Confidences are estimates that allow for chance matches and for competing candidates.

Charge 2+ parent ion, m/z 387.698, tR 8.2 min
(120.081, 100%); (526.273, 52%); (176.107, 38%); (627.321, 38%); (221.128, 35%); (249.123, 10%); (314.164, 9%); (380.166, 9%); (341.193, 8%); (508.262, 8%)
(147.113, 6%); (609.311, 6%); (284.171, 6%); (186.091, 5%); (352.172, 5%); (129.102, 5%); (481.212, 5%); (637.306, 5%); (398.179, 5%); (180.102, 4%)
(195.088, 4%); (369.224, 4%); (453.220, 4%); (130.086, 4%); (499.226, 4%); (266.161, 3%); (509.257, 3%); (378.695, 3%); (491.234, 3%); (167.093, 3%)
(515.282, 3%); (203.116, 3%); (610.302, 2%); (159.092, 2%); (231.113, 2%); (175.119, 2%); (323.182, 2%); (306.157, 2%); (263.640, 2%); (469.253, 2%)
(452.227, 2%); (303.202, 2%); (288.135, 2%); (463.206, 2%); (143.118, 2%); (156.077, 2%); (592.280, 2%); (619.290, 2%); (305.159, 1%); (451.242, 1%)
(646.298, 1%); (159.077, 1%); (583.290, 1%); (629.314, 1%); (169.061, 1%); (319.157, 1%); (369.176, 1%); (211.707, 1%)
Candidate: FTGQGHK
Probability correct: 0.99
Explained intensity: 72%
Backbone bonds with an ion: 6 of 6
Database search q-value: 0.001
Measured neutral mass: 773.381 Da
Peak annotations:
  120.081 Imm-F
  129.102 y1-H2O
  130.086 y1-NH3
  147.113 y1
  159.077 internal TG
  167.093 internal GH-CO
  195.088 internal GH
  221.128 a2
  231.113 b2-H2O
  249.123 b2
  263.640 y5(2+)
  266.161 y2-H2O
  284.171 y2
  288.135 b3-H2O
  305.159 y6-H2O(2+)
  314.164 y6(2+)
  323.182 y3-H2O
  341.193 y3
  378.695 precursor-H2O(2+)
  380.166 internal GQGH
  451.242 y4-H2O
  452.227 y4-NH3
  469.253 y4
  526.273 y5
  609.311 y6-H2O
  627.321 y6

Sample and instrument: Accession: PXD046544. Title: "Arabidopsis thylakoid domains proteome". The sample is from Arabidopsis thaliana. The study maps the protein composition of thylakoid membrane domains (grana, grana margins or connecting domain, curvature, stroma lamellae) in Arabidopsis. Thylakoids were fractionated by digitonin solubilisation and differential centrifugation, and fractions were analysed by shotgun proteomics. The two runs here are a grana and a stroma lamellae fraction. Conditions of this sample: strain: Col-0; genotype: wild type; material: thylakoid grana fraction. The protease used was trypsin. The instrument was Q Exactive, and the fragmentation method was HCD.